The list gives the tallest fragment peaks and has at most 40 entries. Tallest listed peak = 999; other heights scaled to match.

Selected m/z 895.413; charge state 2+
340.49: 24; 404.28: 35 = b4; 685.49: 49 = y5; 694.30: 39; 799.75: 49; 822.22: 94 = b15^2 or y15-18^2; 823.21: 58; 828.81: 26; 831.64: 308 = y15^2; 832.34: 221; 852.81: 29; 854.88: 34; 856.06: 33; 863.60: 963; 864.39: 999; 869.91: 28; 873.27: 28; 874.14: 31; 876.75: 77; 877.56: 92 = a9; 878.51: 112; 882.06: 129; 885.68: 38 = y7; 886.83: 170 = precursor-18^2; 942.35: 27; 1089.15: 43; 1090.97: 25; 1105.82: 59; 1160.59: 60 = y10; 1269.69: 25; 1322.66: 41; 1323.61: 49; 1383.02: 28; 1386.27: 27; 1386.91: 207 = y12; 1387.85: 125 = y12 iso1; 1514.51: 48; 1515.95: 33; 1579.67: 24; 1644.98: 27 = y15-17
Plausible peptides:
  KM(ox)GAPEAGM(ox)AEYLFDK	0.99
PTMs: oxidation on M2 and oxidation on M9
Elemental formula: C78H120N18O26S2
Intensity explained: 27%
Backbone bonds with an ion: 5 of 15
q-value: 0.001
Source protein: Ferritin heavy chain (Fth1, P09528)
Protein positions: 158-173
Order not shown by the fragments: M2-A4, P5-E6, A7-M9, A10-E11, Y12-K16

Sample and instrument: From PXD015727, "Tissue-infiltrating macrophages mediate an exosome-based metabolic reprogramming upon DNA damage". Material from Mus musculus was analysed. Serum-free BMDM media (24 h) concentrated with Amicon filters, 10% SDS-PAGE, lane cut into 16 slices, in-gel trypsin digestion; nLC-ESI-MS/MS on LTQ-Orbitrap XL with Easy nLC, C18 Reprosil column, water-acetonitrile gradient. Proteins were proteolysed with trypsin. MS2 resolution: low (0.5 m/z tolerance).